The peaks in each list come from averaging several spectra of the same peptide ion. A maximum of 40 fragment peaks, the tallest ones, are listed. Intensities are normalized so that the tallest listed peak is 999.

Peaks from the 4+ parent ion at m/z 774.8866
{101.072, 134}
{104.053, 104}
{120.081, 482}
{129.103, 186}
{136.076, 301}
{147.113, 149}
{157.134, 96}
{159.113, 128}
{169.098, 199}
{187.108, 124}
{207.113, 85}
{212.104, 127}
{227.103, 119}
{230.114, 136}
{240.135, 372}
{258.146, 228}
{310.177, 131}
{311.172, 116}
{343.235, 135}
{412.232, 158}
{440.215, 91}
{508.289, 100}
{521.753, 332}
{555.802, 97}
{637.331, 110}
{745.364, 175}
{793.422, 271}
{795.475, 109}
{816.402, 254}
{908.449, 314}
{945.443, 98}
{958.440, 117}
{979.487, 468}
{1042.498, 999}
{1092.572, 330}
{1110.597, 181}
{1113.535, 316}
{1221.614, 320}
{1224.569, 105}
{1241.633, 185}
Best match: VSAIQNGKPIFYMTASFQAPEAGFEHQK
Probability: 0.90
PTMs: none
Chemical formula: C141H210N36O41S
Share of listed intensity explained: 59%
Marked peaks: 1042.498 is y(9); 120.081 is F immonium; 240.135 is b(3)-H2O; 521.753 is y(9)^2; 1113.535 is y(10); 136.076 is Y immonium; 816.402 is y(7); 258.146 is b(3); 169.098 is b(2)-H2O; 129.103 is y(1)-H2O; 745.364 is y(6); 412.232 is y(3); 147.113 is y(1); 101.072 is Q immonium; 159.113 is a(2); 187.108 is b(2); 227.103 is int(PE); 1224.569 is y(11)-NH3; 104.053 is M immonium; 945.443 is y(8)

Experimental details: Sample source (organism): Escherichia coli. Fragmentation was done with HCD.